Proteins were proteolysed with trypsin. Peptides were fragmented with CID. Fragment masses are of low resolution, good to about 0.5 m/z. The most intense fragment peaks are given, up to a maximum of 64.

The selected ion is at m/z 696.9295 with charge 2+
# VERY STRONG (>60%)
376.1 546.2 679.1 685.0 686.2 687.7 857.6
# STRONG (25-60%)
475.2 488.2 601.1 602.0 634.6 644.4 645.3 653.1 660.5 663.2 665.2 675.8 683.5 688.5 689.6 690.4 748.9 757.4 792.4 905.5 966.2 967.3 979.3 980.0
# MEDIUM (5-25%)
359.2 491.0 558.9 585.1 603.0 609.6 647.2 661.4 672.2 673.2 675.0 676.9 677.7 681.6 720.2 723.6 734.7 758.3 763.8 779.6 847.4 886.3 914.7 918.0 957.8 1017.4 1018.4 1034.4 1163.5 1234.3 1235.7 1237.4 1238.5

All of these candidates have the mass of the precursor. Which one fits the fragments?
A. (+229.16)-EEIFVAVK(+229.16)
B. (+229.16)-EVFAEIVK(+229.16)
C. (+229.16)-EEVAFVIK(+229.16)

The answer is A, (+229.16)-EEIFVAVK(+229.16).

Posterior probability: 99%
Labelled peaks: 376.1 y1, 475.2 y2, 546.2 y3, 645.3 y4, 792.4 y5, 905.5 y6, 1034.4 y7, 359.2 b1, 488.2 b2, 601.1 b3, 847.4 b5, 1017.4 b7, 687.7 parent-H2O 2+, 1018.4 b7 M+1